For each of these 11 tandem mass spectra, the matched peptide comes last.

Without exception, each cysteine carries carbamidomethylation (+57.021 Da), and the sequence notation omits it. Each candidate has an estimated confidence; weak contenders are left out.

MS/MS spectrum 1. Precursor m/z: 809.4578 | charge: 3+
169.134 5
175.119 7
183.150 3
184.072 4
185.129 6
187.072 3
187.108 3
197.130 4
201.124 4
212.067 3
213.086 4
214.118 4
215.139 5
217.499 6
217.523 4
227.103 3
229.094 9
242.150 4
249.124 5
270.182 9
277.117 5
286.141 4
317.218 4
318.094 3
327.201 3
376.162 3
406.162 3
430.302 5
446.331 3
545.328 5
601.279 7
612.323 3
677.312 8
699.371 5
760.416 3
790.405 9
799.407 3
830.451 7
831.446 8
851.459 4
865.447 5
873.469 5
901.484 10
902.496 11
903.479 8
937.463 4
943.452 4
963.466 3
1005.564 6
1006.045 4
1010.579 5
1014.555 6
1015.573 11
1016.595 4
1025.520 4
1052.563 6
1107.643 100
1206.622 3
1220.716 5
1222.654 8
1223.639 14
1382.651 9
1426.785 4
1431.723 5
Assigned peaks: y10 = 1107.643; y11 = 1220.716; y18²⁺ = 1005.564; b3 = 270.182; b8 = 865.447; internal PTS = 286.141; internal KPT = 327.201; internal PTSYVE = 677.312
Plausible peptides:
1. VGIFPTSYVEIIPPTEKPTPIK [highly likely]

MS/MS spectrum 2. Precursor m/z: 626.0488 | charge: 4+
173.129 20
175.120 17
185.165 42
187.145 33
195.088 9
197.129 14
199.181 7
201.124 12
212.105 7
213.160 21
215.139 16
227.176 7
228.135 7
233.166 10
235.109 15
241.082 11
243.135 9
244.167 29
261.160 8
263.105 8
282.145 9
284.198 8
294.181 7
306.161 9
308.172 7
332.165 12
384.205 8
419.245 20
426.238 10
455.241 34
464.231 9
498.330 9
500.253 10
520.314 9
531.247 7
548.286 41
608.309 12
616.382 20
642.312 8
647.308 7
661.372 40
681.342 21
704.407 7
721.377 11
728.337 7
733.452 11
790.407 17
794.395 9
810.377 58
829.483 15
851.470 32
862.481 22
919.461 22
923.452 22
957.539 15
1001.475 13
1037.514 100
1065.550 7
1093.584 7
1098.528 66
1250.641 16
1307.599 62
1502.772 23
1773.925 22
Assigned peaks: y1 = 175.120; y2 = 306.161; y3 = 419.245; y4 = 548.286; y5 = 661.372; y6 = 790.407; y7 = 919.461; b3 = 384.205; b11 = 1307.599; b18²⁺ = 1098.528
Plausible peptides:
1. FVHLLDHSDQDFQEELELMR [highly likely]

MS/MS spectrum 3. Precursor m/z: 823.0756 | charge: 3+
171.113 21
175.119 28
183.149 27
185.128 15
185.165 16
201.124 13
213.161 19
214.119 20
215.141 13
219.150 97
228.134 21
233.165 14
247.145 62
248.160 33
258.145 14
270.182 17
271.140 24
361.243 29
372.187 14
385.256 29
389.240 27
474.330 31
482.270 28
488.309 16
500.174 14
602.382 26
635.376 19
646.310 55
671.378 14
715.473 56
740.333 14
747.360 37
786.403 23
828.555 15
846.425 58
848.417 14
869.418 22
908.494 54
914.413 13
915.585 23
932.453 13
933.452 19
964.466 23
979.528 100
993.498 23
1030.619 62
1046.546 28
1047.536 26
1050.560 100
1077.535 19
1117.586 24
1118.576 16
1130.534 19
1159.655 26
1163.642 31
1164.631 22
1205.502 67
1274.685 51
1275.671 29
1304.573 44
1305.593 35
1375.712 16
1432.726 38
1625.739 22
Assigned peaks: y3 = 389.240; y4 = 488.309; y5 = 635.376; y7 = 908.494; y8 = 979.528; y9 = 1050.560; y10 = 1163.642; b10 = 1205.502; b11 = 1304.573; y2-H2O = 258.145; internal GVL = 270.182
Plausible peptides:
1. TWHFGQFDEGVLAACLFVLEK [highly likely]

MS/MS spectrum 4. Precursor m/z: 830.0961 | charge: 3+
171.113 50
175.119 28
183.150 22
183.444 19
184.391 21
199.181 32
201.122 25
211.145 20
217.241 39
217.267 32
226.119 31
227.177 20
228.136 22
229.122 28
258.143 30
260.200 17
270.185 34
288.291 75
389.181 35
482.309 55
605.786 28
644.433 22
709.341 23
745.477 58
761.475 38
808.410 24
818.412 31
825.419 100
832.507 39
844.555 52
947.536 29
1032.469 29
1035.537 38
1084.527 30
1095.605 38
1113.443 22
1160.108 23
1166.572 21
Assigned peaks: y1 = 175.119; y6 = 761.475; y7 = 832.507; y8 = 947.536; b2 = 211.145; b8 = 825.419; a2 = 183.150; internal GAP = 226.119
Plausible peptides:
1. LPLPM(+15.99)EGAPLEETFDAFVNILR [highly likely]

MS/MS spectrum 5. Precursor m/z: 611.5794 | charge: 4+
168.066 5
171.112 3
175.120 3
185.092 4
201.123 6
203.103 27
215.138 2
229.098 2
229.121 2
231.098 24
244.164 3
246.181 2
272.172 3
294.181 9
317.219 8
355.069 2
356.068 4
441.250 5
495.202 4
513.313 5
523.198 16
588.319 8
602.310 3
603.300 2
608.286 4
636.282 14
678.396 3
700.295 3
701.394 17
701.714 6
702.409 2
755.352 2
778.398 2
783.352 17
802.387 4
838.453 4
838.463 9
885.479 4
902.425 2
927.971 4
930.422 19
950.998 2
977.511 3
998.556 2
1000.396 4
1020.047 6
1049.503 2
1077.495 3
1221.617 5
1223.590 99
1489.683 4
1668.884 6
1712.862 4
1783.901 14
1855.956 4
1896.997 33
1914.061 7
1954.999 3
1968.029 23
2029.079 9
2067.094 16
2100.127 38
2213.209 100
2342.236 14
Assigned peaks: y2 = 246.181; y3 = 317.219; y16 = 1914.061; y17 = 2029.079; y18 = 2100.127; y19 = 2213.209; y20 = 2342.236; b2 = 231.098; b15²⁺ = 885.479; a2 = 203.103
Plausible peptides:
1. TEIADLNRMIQRLQSEIDAVK [highly likely]

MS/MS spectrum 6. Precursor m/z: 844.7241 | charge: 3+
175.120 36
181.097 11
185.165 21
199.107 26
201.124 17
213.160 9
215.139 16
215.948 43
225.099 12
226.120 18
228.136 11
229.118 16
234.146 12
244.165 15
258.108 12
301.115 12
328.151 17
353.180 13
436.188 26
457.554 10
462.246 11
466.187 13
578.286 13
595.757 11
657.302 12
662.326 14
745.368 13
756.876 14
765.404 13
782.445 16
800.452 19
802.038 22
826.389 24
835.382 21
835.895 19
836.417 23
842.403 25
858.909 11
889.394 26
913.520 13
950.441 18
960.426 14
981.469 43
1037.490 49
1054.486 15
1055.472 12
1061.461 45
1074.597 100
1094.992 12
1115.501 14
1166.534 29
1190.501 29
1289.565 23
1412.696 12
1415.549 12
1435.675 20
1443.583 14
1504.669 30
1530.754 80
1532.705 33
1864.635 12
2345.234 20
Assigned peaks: y3 = 436.188; y7 = 889.394; y8 = 960.426; y9 = 1061.461; y10 = 1190.501; y10²⁺ = 595.757; y11 = 1289.565; y14 = 1504.669; y16²⁺ = 858.909; y23³⁺ = 802.038; b3 = 226.120; b12 = 1115.501; y21-NH3²⁺ = 1094.992
Plausible peptides:
1. GAPTEGTDSLVSGAVETAQSTHCEK [highly likely]

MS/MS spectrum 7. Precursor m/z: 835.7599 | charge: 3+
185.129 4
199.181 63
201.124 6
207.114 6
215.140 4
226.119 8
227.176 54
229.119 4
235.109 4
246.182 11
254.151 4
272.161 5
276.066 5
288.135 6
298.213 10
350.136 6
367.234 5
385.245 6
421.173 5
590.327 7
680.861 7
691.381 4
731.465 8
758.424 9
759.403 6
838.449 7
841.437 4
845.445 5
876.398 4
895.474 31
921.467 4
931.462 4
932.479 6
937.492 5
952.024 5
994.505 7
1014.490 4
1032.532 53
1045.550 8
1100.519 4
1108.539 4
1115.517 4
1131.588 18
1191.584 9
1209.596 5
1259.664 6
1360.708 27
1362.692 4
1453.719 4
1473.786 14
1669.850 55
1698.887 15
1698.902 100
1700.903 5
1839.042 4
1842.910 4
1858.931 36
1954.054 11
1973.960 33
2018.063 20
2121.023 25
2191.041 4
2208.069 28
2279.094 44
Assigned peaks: y2 = 246.182; y6 = 691.381; y7 = 838.449; y8 = 895.474; y9 = 1032.532; y10 = 1131.588; y11 = 1259.664; y12 = 1360.708; y12²⁺ = 680.861; y13 = 1473.786; y15 = 1698.902; y16 = 1858.931; y17 = 1973.960; y18 = 2121.023; y19 = 2208.069; y20 = 2279.094; b2 = 227.176; b3 = 298.213; b4 = 385.245; y15-NH3²⁺ = 841.437; y16-NH3²⁺ = 921.467; y19-NH3 = 2191.041; b4-H2O = 367.234; a2 = 199.181; internal LA = 185.129; internal SF-CO = 207.114; internal LT = 215.140; internal PQ = 226.119; internal SF = 235.109; internal LAS-H2O = 254.151; internal LAS = 272.161; internal DC = 276.066; internal SFD = 350.136; internal ASFD = 421.173
Plausible peptides:
1. LLASFDCPQLTQVHGFTNMVVK [almost certain]

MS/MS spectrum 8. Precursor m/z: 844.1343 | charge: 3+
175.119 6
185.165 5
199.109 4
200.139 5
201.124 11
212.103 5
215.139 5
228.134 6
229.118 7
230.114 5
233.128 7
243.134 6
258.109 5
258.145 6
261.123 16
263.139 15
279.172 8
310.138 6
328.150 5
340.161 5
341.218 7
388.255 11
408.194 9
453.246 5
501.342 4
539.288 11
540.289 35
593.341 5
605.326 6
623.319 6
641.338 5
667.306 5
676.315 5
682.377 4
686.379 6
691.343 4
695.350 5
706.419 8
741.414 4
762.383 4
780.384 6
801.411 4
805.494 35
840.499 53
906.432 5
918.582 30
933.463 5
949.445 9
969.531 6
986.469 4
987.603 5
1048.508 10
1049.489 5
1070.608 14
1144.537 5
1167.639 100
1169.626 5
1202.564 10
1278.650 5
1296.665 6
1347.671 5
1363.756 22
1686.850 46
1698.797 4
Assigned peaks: y3 = 388.255; y4 = 501.342; y7 = 840.499; y8 = 969.531; y10 = 1167.639; y11 = 1296.665; b5 = 593.341; b6 = 706.419; b7 = 805.494; b8 = 918.582; b12 = 1363.756; b12²⁺ = 682.377; y2-NH3 = 258.145; y11-H2O = 1278.650; b9-H2O = 987.603; internal PT = 199.109; internal LS = 201.124; internal PN = 212.103; internal TL = 215.139; internal TQ = 230.114; internal QE = 258.109; internal EPT-H2O = 310.138; internal EPT = 328.150; internal PNQ = 340.161; internal PNQI = 453.246; internal PTEPNQ = 667.306
Plausible peptides:
1. LLQHTLVLSTQEPTEPNQILQK [highly likely]

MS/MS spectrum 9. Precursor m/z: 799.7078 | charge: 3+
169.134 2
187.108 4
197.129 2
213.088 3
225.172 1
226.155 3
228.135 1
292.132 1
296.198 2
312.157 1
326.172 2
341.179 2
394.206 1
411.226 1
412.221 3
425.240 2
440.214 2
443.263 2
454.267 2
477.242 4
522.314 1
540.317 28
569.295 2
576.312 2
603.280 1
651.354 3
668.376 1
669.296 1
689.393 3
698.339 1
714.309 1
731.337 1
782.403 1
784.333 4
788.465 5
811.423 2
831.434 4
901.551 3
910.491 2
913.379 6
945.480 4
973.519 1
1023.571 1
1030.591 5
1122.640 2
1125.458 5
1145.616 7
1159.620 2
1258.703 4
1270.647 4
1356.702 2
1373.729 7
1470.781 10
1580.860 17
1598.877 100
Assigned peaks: y4 = 443.263; y5 = 540.317; y6 = 668.376; y7 = 831.434; y8 = 945.480; y11 = 1270.647; b3 = 312.157; b4 = 411.226; y6-NH3 = 651.354; a2 = 187.108
Plausible peptides:
1. DVPVVEDEDEPDLNYQPPAQK [highly likely]

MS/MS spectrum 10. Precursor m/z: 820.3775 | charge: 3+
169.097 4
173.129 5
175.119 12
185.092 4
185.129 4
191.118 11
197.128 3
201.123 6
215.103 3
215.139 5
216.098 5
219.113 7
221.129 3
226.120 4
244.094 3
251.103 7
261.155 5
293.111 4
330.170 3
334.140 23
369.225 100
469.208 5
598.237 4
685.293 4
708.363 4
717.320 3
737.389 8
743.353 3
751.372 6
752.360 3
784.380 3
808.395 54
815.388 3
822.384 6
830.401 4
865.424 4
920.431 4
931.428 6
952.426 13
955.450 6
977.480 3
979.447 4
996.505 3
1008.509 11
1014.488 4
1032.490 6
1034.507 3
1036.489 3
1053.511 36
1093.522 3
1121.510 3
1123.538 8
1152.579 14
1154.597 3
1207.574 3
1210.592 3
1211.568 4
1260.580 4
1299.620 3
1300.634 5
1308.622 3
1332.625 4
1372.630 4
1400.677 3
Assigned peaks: y1 = 175.119; y6 = 751.372; y7 = 808.395; y9 = 1008.509; y10 = 1123.538; b2 = 185.129; b8 = 952.426
Plausible peptides:
1. ALFCDPTFPAESDSLGYNELGR [highly likely]

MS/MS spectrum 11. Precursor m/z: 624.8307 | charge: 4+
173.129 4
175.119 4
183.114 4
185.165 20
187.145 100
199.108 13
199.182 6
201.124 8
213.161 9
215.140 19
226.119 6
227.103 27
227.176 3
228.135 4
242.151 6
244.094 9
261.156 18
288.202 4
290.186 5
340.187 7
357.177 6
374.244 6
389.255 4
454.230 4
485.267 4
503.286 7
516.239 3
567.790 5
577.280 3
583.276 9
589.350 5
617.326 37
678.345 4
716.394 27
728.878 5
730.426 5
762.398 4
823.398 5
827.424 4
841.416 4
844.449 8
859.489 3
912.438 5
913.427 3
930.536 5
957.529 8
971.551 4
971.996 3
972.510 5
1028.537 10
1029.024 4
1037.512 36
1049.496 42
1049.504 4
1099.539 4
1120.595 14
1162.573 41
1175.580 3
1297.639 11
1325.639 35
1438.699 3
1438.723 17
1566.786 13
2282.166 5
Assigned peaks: y2 = 261.156; y3 = 374.244; y4 = 503.286; y5 = 617.326; y6 = 716.394; y7 = 844.449; y8 = 957.529; y9 = 1120.595; y16²⁺ = 971.996; y17²⁺ = 1028.537; y19 = 2282.166; b2 = 215.140; b20²⁺ = 1175.580; y4-H2O = 485.267; y7-NH3 = 827.424; a2 = 187.145; internal IPE = 340.187; internal EIN = 357.177; internal PEIN = 454.230; internal PEINE = 583.276
Plausible peptides:
1. TIPEINESLEHLYLQVNEINK [almost certain]

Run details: The sample originates from Danio rerio. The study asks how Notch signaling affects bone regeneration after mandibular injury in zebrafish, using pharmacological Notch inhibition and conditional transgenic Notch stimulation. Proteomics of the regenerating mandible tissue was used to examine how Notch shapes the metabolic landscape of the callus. The protein sample was treated with trypsin for digestion. For these measurements the instrument was Q Exactive HF. Charge deconvolution was applied to those fragments whose charge was readable.